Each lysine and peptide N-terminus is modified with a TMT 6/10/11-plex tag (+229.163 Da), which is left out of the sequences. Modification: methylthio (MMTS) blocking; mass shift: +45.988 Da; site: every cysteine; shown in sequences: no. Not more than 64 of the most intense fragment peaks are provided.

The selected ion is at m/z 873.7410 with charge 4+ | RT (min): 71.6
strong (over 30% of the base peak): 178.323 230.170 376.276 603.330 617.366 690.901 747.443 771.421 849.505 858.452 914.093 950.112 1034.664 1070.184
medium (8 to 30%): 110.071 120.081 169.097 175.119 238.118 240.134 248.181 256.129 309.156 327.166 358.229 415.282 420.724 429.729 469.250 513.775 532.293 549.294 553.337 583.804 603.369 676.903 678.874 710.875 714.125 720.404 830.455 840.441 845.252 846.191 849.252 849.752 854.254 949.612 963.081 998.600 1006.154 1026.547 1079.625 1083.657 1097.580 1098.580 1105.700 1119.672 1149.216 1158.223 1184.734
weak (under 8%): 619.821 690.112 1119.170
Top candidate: QSSAPASPAASAAGLAGQAAKS[Phospho]LLNKK [0.90]
Formula: C138[13C]16H264N37[15N]4O47P
Calculated mass: 3490.9684 Da
Precursor error: -9.6 ppm
Share of listed intensity explained: 60%
Cleavages seen: 12 of 26
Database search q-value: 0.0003
Protein match: Calcium/calmodulin-dependent protein kinase II gamma (Camk2g, A0A286YCW8)
Position in protein: 87-113
Taxon: Mus musculus
Observed mass: 3490.935 Da
Order not fixed by the main ion series: P5-A6, P8-A9, S11-A12, G14-L15, G17-K26
Marked peaks:
169.097  internal AP
230.170  intact tag
238.118  internal SAP-18
240.134  internal APA
256.129  internal SAP
327.166  internal SAPA
358.229  b1
376.276  y1
532.293  b3
603.330  b4
771.421  b6
830.455  a7
840.441  b7-18
849.252  precursor-98^4+
849.505  precursor-98^4+ 13C
849.752  precursor-98^4+ 13C2
858.452  b7
914.093  y11-98^2+
949.612  y12-98^2+
950.112  y12-98^2+ 13C
963.081  y11^2+
998.600  y12^2+
1006.154  y13-98^2+
1026.547  b9
1034.664  y14-98^2+
1070.184  y15-98^2+
1083.657  y14^2+
1097.580  b10
1098.580  b10 13C
1105.700  y16-98^2+
1119.170  y15^2+
1119.672  y15^2+ 13C
1149.216  y17-98^2+
1184.734  y18-98^2+

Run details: The specimen is from Mus musculus. Enzyme used for proteolysis: trypsin. These spectra were measured on Orbitrap Fusion Lumos.